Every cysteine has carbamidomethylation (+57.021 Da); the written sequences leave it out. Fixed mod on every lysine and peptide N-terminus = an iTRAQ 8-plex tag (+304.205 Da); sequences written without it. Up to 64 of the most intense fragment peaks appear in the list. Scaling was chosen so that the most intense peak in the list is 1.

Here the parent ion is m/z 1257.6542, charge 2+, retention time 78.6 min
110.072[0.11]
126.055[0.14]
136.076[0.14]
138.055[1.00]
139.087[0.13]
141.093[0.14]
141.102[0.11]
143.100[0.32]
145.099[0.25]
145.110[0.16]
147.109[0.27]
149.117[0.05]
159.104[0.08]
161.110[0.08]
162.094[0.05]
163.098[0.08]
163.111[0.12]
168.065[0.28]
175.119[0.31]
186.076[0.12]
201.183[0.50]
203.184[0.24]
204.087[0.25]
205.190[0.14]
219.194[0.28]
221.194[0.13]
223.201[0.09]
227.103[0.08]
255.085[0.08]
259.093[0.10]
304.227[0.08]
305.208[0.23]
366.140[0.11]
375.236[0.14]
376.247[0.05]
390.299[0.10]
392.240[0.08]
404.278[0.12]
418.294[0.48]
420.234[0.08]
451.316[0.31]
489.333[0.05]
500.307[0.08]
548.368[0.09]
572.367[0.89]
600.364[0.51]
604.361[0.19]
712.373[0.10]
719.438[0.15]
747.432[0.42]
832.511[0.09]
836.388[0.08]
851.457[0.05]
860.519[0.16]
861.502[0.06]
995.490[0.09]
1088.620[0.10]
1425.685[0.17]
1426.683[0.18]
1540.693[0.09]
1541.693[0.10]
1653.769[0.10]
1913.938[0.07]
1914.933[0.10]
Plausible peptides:
1. IADSIGCSTNNILFLTDVTR (90%)
PTMs: only the fixed ones
Formula: C101[13C]7H180N29[15N]O36S
Monoisotopic mass: 2513.3102 Da
Precursor mass error: -6.5 ppm
Matched intensity: 12%
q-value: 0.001
Taxon: Homo sapiens
Residues whose order the peaks leave open: S4-G6, C7-L13, F14-D17, V18-T19
Fragment matches:
* 175.12 = y1
* 375.24 = y3
* 851.46 = y7
* 418.29 = b1
* 489.33 = b2
* 604.36 = b3
* 861.50 = b6
* 390.30 = a1

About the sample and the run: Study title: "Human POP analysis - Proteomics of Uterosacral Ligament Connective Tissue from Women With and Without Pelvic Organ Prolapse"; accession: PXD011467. The sample material stems from Homo sapiens. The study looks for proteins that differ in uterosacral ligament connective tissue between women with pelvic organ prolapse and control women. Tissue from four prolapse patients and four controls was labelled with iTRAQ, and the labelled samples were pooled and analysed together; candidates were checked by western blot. The digest was prepared with trypsin. Instrument used: Q Exactive.